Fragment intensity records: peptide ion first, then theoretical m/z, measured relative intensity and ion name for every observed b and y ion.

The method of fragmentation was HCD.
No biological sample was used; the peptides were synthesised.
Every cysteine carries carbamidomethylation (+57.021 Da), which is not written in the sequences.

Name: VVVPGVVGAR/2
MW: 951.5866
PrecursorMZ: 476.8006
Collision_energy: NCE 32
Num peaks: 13
175.119 25 y1
199.144 558 b2
298.213 42 b3
303.178 38 y3
328.198 478 y7^2+
377.732 51 y8^2+
402.246 72 y4
452.287 2 b5
501.314 37 y5
558.336 163 y6
655.389 999 y7
754.457 198 y8
853.525 19 y9

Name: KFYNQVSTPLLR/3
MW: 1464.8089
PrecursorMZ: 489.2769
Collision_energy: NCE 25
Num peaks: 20
175.119 30 y1
249.674 230 y4^2+
276.171 22 b2
277.142 50 b4^2+
288.203 24 y2
300.197 37 y5^2+
341.171 188 b5^2+
390.706 31 b6^2+
401.287 41 y3
434.222 64 b7^2+
439.234 46 b3
498.340 664 y4
553.277 81 b4
599.388 224 y5
681.336 569 b5
686.420 999 y6
780.404 110 b6
785.488 81 y7
867.436 37 b7
968.484 35 b8

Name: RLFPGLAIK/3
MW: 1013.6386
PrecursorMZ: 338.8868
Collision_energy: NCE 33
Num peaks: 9
147.113 791 y1
260.197 301 y2
270.192 935 b2
299.700 114 y6^2+
331.234 286 y3
417.261 999 b3
501.340 237 y5
571.335 439 b5
598.392 139 y6

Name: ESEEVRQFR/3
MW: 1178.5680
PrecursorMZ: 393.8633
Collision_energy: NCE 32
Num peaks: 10
175.119 335 y1
217.082 106 b2
303.677 330 y4^2+
322.187 167 y2
346.124 26 b3
353.211 999 y5^2+
417.733 780 y6^2+
450.246 280 y3
482.254 783 y7^2+
525.770 582 y8^2+

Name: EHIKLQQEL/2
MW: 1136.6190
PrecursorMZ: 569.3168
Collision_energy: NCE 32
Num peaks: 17
132.102 273 y1
261.145 61 y2
267.109 999 b2
375.219 76 b6^2+
380.193 443 b3
389.203 61 y3
439.248 79 b7^2+
503.769 96 b8^2+
504.795 179 y8^2+
508.288 86 b4
517.262 40 y4
621.372 154 b5
749.430 175 b6
758.441 314 y6
871.525 330 y7
877.489 102 b7
1006.532 52 b8

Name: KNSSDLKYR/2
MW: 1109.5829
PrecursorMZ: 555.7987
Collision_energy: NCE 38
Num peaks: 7
175.119 999 y1
338.182 88 y2
466.277 113 y3
579.361 309 y4
694.388 87 y5
868.452 455 y7
982.495 583 y8